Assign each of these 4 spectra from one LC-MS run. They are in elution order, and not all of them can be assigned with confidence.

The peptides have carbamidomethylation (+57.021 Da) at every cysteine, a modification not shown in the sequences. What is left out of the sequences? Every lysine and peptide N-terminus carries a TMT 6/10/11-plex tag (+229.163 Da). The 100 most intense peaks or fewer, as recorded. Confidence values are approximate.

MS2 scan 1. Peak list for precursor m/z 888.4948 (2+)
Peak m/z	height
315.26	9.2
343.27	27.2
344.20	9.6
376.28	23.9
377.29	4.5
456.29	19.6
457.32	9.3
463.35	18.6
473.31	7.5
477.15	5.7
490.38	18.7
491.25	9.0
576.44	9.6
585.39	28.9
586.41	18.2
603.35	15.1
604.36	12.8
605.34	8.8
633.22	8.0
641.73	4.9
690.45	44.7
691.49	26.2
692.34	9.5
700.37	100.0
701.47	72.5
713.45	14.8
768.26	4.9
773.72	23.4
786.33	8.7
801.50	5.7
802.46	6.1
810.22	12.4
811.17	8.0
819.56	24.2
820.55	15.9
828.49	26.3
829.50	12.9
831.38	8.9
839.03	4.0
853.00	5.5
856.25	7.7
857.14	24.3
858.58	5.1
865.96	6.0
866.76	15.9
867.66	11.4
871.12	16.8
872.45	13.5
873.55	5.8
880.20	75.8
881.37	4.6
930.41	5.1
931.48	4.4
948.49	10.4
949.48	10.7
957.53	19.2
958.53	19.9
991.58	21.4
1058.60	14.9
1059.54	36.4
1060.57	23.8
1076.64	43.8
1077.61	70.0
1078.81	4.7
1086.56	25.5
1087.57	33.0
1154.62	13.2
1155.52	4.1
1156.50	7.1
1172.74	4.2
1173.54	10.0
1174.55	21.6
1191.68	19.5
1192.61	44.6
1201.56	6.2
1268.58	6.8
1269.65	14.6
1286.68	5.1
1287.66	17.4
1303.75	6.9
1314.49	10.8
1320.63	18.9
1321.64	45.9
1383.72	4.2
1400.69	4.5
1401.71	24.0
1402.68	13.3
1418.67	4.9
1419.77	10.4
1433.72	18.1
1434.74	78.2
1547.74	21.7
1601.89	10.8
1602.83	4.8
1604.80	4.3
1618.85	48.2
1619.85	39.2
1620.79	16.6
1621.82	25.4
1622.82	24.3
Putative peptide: IIEDQQ[Deamidated]ESLNK (fairly confident)
Calculated monoisotopic mass: 1774.9718 Da; Error: +1.8 ppm; Intensity explained: 39%; Observed mass: 1774.975 Da
Interpreted peaks:
mz,ion
315.26,a1
343.27,b1
376.28,y1
377.29,y1 isotope
456.29,b2
473.31,y2-NH3
490.38,y2
585.39,b3
603.35,y3
690.45,y4
691.49,y4 isotope
700.37,b4
801.50,y5-H2O
802.46,y5-NH3
819.56,y5
820.55,y5 isotope
828.49,b5
829.50,b5 isotope
948.49,y6
957.53,b6
1058.60,y7-H2O or a7
1059.54,y7-NH3
1060.57,y7-NH3 isotope
1076.64,y7
1086.56,b7
1156.50,b8-NH3
1173.54,b8
1174.55,y8-NH3
1191.68,y8
1268.58,b9-H2O
1269.65,b9-NH3
1286.68,b9
1303.75,y9-NH3
1320.63,y9
1383.72,b10-NH3
1400.69,b10
1433.72,y10

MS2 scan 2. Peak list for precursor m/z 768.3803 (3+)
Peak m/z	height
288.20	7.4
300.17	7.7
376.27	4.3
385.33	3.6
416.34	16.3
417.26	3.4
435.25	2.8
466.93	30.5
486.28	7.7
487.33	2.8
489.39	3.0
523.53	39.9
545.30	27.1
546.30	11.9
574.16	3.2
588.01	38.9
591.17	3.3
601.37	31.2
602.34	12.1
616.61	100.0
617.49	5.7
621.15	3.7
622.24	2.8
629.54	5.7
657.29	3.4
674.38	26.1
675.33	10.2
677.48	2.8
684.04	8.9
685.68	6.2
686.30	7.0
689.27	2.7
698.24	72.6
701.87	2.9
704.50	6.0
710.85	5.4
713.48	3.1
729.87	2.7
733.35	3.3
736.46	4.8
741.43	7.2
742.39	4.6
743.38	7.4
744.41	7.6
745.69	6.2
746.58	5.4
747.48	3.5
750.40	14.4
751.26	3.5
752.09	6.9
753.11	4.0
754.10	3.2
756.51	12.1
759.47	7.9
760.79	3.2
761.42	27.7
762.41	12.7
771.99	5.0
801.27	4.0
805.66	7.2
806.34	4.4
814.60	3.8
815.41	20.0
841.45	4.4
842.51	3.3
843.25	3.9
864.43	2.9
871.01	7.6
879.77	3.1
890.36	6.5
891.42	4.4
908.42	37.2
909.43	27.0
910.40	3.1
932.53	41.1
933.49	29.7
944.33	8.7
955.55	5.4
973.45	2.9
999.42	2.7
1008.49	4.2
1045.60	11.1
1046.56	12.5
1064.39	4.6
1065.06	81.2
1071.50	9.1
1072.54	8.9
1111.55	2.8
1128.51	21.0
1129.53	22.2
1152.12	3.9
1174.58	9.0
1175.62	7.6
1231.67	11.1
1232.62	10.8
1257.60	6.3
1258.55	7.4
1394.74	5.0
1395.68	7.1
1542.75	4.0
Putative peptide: N[Deamidated]AADPAYLEGYFSEEQLR (leaning); NAADPAYLEGYFSEEQLR picked at isotope +1 (doubtful)
Either deamidation, or the instrument picked a heavier isotope.
Observed mass: 2302.119 Da
Interpreted peaks (best match):
mz,ion
288.20,y2
416.34,y3 or b2
545.30,y4
546.30,y4 isotope
588.01,b9(2+)
616.61,b10(2+)
674.38,y5
675.33,y5 isotope
698.24,b11(2+)
743.38,y6-H2O
744.41,y6-NH3
761.42,y6
762.41,y6 isotope
771.99,b12(2+)
815.41,b13(2+)
908.42,y7
909.43,y7 isotope
944.33,y16(2+) or b15(2+)
1008.49,b16(2+)
1046.56,b8
1065.06,b17(2+)
1071.50,y8
1111.55,y9-NH3
1128.51,y9
1257.60,y10
1395.68,b11
1542.75,b12

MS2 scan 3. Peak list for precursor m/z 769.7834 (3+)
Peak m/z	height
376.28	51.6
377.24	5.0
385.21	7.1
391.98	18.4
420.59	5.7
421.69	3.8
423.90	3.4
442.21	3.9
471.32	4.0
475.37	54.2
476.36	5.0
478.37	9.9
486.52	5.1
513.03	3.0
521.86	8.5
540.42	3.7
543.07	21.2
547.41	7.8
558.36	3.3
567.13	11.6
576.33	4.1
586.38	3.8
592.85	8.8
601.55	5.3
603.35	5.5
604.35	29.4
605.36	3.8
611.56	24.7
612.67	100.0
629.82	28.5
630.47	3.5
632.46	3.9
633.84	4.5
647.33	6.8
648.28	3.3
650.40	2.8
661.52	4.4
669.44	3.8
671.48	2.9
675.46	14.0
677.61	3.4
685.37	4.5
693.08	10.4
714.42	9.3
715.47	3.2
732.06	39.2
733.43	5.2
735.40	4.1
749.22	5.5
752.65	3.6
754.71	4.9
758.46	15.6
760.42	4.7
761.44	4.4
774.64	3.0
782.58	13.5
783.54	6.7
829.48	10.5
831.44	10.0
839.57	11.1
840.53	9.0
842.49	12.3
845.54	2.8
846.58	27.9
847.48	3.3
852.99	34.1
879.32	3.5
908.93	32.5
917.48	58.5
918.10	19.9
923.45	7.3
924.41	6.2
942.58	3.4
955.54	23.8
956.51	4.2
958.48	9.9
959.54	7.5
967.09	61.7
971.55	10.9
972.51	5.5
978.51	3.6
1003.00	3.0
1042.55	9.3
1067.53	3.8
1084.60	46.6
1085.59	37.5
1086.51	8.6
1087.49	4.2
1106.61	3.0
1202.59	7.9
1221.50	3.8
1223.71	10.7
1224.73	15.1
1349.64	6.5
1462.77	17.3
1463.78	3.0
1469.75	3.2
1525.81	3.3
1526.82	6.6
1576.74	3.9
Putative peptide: TLNINGQ[Deamidated]IPTGEGPPLVK (tentative); TLNIN[Deamidated]GQIPTGEGPPLVK (tentative)
The doubt is over which residue is modified.
Observed mass: 2306.328 Da
Interpreted peaks (best match):
mz,ion
376.28,y1
377.24,y1 isotope
391.98,y5(2+)
475.37,y2
476.36,y2 isotope
540.42,b3-H2O
558.36,b3
612.67,y10(2+)
671.48,b4
733.43,y12(2+)
782.58,y5
783.54,y5 isotope
839.57,y6
842.49,b6
917.48,b16(2+)
971.55,b7
972.51,b7 isotope
1084.60,b8
1085.59,b8 isotope
1223.71,y10
1525.81,b13

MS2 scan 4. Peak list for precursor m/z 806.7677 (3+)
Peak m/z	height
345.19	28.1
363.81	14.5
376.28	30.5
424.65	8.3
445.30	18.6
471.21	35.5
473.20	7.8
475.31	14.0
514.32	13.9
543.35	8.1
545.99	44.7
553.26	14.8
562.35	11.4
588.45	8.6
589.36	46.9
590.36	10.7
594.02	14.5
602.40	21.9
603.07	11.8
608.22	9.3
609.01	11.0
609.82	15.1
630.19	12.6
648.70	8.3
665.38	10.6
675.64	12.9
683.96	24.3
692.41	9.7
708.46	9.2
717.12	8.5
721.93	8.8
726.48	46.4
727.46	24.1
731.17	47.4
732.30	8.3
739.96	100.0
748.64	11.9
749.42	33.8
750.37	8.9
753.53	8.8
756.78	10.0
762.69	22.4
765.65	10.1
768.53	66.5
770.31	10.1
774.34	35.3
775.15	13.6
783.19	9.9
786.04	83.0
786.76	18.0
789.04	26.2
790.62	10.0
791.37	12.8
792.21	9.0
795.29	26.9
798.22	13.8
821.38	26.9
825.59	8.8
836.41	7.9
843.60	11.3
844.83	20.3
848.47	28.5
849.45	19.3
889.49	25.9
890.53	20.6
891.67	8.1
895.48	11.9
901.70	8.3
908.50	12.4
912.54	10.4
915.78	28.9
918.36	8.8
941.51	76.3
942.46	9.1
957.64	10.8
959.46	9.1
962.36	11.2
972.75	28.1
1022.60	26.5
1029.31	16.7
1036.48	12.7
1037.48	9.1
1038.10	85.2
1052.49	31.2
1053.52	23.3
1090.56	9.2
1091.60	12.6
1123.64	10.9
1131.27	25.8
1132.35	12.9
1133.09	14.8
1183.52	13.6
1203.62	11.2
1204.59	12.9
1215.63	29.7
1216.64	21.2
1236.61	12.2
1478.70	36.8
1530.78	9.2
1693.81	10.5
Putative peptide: N[Deamidated]GFSLVNQIYYYHNVK (fairly confident)
Calculated monoisotopic mass: 2417.2785 Da; Error: +1.1 ppm; Intensity explained: 36%; Observed mass: 2417.281 Da
Interpreted peaks:
mz,ion
345.19,b1
363.81,y4(2+)
376.28,y1
445.30,y5(2+)
475.31,y2
545.99,b8(2+)
589.36,y3
590.36,y3 isotope
602.40,b9(2+)
683.96,b10(2+)
708.46,y4-H2O
726.48,y4
727.46,y4 isotope
749.42,b5
750.37,b5 isotope
765.65,b11(2+)
786.04,y10(2+)
848.47,b6
849.45,b6 isotope
889.49,y5
915.78,b13(2+)
972.75,b14(2+)
1052.49,y6
1053.52,y6 isotope
1090.56,b8
1203.62,b9
1215.63,y7
1216.64,y7 isotope

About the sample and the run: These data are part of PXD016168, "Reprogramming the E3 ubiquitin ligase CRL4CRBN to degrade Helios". Taxon: Homo sapiens. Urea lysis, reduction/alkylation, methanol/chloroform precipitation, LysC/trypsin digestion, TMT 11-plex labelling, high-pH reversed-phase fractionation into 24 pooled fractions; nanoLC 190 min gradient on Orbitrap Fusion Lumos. Sample conditions: run type: fraction series; strain: Jurkat; material: cells; health: T-cell acute lymphoblastic leukemia cell line; time: 4 hours; tmt channels: vehicle (DMSO) x3, ALV1 1 µM, ALV2 1 µM; fraction: 3. The proteins were cleaved with trypsin. Peptides were fragmented with CID and the spectra were recorded on Orbitrap Fusion Lumos. The fragment scans are low resolution (about ±0.5 m/z).